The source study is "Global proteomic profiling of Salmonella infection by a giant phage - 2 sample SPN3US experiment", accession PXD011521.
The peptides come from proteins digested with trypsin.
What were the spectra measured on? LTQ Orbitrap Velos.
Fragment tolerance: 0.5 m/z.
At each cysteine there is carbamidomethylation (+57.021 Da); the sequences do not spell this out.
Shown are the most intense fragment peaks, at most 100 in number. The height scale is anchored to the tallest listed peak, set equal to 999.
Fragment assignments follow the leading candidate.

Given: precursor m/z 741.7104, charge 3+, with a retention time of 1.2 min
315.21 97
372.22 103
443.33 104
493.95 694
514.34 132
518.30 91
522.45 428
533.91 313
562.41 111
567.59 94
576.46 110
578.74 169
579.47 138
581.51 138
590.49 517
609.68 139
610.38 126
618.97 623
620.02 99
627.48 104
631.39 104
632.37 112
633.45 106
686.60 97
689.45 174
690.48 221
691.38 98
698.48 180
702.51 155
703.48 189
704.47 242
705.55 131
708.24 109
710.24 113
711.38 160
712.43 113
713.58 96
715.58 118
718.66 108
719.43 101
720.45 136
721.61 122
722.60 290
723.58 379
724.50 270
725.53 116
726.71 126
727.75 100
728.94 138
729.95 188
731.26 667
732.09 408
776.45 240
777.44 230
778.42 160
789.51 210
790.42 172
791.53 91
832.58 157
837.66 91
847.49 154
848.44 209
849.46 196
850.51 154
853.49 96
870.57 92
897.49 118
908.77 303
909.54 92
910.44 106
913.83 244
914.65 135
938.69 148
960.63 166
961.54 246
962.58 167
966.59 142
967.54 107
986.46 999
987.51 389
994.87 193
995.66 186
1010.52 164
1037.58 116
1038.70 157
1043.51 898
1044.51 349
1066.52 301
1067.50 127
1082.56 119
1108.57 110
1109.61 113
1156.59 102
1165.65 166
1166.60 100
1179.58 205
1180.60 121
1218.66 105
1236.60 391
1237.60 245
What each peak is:
mz,ion
704.47,y6
986.46,y9
493.95,y9^2+
1043.51,y10
522.45,y10^2+
1156.59,y11
578.74,y11^2+
1066.52,b10
533.91,b10^2+
1179.58,b11
590.49,b11^2+
1236.60,b12
618.97,b12^2+
938.69,b18^2+
1038.70,b20^2+
705.55,y6 M+1
987.51,y9 M+1
1044.51,y10 M+1
1067.50,b10 M+1
1180.60,b11 M+1
1237.60,b12 M+1
Matches:
#1 ISHGQVDLSELGPNADELLSK selected as M+1, probable, 90%
Modifications: none | Molecular formula: C95H156N26O35 | Bonds covered: 6 of 20 | Neutral mass: 2222.109 Da (M+1 peak) | Residues the ladder does not order: I1-E10, P13-A15, D16-L18, L19-S20